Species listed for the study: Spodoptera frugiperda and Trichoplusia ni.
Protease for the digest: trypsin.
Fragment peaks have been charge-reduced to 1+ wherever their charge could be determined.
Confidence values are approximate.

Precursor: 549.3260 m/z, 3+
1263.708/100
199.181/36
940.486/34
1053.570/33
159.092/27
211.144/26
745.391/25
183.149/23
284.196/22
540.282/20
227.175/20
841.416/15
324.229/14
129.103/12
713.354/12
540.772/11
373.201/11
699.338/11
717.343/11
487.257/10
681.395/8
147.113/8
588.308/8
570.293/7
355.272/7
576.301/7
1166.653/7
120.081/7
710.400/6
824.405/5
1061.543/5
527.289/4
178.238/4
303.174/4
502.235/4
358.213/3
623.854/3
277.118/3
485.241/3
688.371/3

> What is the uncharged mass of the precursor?
With 1.00728 as the proton mass, (m/z − 1.00728) × 3 = 1644.956 Da.

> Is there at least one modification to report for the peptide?
The answer is no.

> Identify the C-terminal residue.
Lysine, i.e. K.

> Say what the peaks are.
129.10 = y1-H2O, 147.11 = y1, 183.15 = internal-PI-CO, 199.18 = a2, 211.14 = internal-PI, 227.18 = b2, 284.20 = b3, 324.23 = internal-PII, 527.29 = y9 2+, 576.30 = y5, 710.40 = y13 2+, 713.35 = y6, 841.42 = y7, 940.49 = y8, 1053.57 = y9, 1166.65 = y10, 1263.71 = y11

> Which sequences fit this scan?
* LLGVPIIVQHTQAEK, 99%

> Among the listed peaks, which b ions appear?
b2 and b3.

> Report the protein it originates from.
RNA-binding protein 39 (LOC126910824, A0A2H1WHL4, Spodoptera frugiperda), residues 287 to 301 (not unique: other genes encoding it, 2).